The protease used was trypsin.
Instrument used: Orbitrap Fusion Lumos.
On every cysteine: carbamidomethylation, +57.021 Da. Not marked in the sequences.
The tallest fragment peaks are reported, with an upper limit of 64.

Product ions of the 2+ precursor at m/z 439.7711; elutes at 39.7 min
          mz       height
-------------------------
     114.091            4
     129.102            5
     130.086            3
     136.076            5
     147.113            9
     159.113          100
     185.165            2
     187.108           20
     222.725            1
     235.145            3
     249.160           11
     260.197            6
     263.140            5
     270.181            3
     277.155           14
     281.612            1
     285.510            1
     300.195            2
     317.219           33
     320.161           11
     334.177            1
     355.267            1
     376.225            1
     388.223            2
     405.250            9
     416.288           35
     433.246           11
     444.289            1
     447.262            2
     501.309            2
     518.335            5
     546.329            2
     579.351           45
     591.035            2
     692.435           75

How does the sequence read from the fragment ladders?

The precursor sits at m/z 439.7711 with charge 2+, so the neutral mass is 877.528 Da.

In the y series, reading runs from the C-terminus and begins at water plus a proton (19.018):
y1 147.113: +128.095 = K
y2 260.197: +113.084 = L/I
y3 317.219: +57.022 = G
y4 416.288: +99.069 = V
y5 579.351: +163.063 = Y
y6 692.435: +113.084 = L/I
Step from the final y ion to the whole peptide (MH+): 186.10 = perhaps S + V (order unknown)

b ions, from the N-terminus, starting at a proton (1.007):
b2 187.108: +186.101 = perhaps S + V (order unknown)
b3 300.195: +113.087 = L/I

Result: [186.101]LYVGLK, incomplete where a mass is shown. Each L may be isoleucine.

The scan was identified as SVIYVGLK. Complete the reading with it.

186.101: SV, 186.100 by calculation
The peptide's calculated mass is 877.527 Da.

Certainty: secure
Peak labels: 129.102 [y1-H2O], 130.086 [y1-NH3], 136.076 [immonium Y], 147.113 [y1], 159.113 [a2], 187.108 [b2], 235.145 [int YV-CO], 249.160 [int IY-CO], 260.197 [y2], 263.140 [int YV], 270.181 [int VGL], 277.155 [int IY], 300.195 [b3], 317.219 [y3], 320.161 [int YVG], 376.225 [int VIY], 416.288 [y4], 433.246 [int IYVG], 579.351 [y5], 692.435 [y6]